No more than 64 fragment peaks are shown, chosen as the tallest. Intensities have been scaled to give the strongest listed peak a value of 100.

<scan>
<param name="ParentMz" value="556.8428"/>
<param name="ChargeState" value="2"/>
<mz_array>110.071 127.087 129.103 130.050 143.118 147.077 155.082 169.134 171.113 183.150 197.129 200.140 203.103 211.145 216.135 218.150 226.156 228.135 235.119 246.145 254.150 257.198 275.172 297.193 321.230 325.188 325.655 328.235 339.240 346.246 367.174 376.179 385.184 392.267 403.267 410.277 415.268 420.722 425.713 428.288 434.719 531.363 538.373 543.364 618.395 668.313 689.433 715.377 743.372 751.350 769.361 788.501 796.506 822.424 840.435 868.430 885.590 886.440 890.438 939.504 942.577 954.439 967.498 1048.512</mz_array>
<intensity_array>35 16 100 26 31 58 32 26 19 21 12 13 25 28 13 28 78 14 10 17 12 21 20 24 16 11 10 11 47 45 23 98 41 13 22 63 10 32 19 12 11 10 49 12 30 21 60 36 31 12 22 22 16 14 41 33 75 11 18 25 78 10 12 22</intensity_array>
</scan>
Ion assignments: y1-17 at 130.050 | a2 at 143.118 | y1 at 147.077 | b2 at 171.113 | a3 at 200.140 | b3 at 228.135 | GPV internal at 254.150 | y2 at 275.172 | a4 at 297.193 | b4 at 325.188 | y3 at 403.267 | ASKK internal at 415.268 | y4 at 531.363 | y5 at 618.395 | y6 at 689.433 | y7 at 788.501 | y9 at 942.577
Top hit: GLGPVASKKKQ
Assignment confidence: confident, 99%
Modifications: none
Calculated monoisotopic mass: 1111.6713 Da
Protein: Putative H/ACA ribonucleoprotein complex subunit 4 (dkc-1, O17919)
Position in protein: 369-379
Species: Caenorhabditis elegans
Residues the ladder does not order: G1-L2

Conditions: Sample from Caenorhabditis elegans. Sample details: strain: syp-4::ha(ie29); gfp::cosa-1(meIs8); genotype: HA-tagged SYP-4, GFP-tagged COSA-1; material: meiotic nuclei from germline; time: young adult (48 hours after L1); medium: peptone-enriched nematode growth medium with E. coli OP50; treatment: bait: anti-HA antibody (SYP-4::HA); extract: anti-HA immunoprecipitation, in-gel digestion. The protein sample was treated with chymotrypsin for digestion.